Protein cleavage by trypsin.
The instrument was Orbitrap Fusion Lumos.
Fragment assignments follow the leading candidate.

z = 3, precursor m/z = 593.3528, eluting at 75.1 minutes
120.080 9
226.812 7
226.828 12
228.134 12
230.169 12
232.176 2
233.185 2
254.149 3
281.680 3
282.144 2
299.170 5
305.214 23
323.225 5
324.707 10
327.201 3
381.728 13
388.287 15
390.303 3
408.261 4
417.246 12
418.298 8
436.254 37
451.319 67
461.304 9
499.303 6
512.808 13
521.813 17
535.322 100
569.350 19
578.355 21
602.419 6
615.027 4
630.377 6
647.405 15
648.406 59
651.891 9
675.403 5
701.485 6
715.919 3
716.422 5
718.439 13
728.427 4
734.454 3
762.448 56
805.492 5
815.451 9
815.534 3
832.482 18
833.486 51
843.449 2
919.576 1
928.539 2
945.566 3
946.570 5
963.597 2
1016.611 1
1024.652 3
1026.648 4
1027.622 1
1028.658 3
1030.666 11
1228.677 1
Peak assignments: 451.319 (y1 +K(tmtpro)) | 647.405 (y3 +N(-nh3)V) | 718.439 (y4 +A) | 832.482 (y5 +N) | 945.566 (y6 +L) | 1016.611 (y7 +A) | 436.254 (b1 +(tmtpro)-M) | 535.322 (b2 +V) | 648.406 (b3 +I) | 762.448 (b4 +N) | 833.486 (b5 +A) | 946.570 (b6 +L) | 1228.677 (b9 +NAN(-nh3)) | 630.377 (y3-NH3) | 815.451 (y5-NH3) | 928.539 (y6-NH3) | 408.261 (a1) | 734.454 (a4) | 805.492 (a5) | 228.134 (internal IN) | 299.170 (internal INA) | 327.201 (internal VIN) | 305.214 (whole tag)
Call: (tmtpro)-MVINALNAN(-nh3)VK(tmtpro)
Probability correct: 75%
Measured neutral mass: 1777.037 Da